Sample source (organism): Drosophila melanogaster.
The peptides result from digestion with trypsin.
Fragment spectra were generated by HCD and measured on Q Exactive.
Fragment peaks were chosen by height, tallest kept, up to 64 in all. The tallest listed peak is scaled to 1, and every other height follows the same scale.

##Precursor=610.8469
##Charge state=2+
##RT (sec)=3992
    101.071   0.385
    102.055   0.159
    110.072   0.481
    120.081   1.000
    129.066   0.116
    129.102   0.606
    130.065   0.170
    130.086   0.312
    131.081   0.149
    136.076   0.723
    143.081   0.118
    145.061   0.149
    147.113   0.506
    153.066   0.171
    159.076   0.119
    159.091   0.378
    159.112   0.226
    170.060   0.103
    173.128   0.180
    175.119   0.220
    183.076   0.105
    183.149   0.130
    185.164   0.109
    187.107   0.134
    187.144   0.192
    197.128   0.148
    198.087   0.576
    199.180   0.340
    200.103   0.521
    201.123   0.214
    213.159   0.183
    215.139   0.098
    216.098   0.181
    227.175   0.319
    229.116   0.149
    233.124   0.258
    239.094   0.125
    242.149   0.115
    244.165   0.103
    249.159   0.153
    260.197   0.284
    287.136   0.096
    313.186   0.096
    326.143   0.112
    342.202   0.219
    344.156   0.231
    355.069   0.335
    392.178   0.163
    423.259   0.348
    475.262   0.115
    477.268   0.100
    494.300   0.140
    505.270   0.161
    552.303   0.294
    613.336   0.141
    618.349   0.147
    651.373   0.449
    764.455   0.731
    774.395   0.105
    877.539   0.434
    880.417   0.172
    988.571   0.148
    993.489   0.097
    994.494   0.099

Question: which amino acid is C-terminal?
K (lysine).

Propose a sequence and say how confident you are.
GSAQIIVEYLK (high, 99%)

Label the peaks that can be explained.
147.113 is y1, 260.197 is y2, 423.259 is y3, 552.303 is y4, 651.373 is y5, 764.455 is y6, 877.539 is y7, 145.061 is b2, 216.098 is b3, 344.156 is b4, 129.102 is y1-H2O, 130.086 is y1-NH3, 988.571 is y8-NH3, 494.300 is y8-H2O++, 198.087 is b3-H2O, 326.143 is b4-H2O, 287.136 is internal-SAQ, 313.186 is internal-AQI, 342.202 is internal-IVE, 392.178 is internal-VEY, 101.071 is Q immonium, 102.055 is E immonium, 136.076 is Y immonium

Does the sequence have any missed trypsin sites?
No missed cleavages.

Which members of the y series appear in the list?
y1, y2, y3, y4, y5, y6 and y7.

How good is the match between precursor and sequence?
theoretical_mz=610.8479; error=-1.6 ppm.